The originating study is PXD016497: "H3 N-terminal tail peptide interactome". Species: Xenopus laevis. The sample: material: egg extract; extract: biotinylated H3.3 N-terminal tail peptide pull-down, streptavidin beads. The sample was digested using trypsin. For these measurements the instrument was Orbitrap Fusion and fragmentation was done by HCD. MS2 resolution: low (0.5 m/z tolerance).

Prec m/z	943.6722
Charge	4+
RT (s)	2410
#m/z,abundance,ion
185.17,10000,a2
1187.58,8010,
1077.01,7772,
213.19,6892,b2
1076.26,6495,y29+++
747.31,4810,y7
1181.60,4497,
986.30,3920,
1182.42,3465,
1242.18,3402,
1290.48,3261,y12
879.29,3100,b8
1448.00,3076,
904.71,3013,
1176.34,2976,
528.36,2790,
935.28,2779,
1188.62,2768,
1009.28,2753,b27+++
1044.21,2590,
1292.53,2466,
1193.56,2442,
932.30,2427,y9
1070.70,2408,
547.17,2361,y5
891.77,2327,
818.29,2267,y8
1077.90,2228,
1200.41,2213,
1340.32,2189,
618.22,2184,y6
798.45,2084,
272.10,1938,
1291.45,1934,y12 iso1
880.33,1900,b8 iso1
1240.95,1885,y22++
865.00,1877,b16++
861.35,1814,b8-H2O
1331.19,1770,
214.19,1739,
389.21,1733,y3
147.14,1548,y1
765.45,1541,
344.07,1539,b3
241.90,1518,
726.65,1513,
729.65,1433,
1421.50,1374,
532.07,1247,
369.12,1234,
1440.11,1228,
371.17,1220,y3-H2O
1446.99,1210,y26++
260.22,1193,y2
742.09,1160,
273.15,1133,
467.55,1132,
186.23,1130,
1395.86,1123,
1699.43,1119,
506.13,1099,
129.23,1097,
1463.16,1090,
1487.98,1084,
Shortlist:
1. LVMTTPHVSEPVHGENEHDDEQDENNAEASAELK (strong, 90%)
PTMs: none | Precursor mass error: -0.1 ppm | Explained intensity: 40% | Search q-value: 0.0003 | Observed mass: 3770.660 Da | Residues whose order the peaks leave open: L1-V2, P6-V8, S9-V12, H13-N16, E17-Q22, D23-N25, S30-A31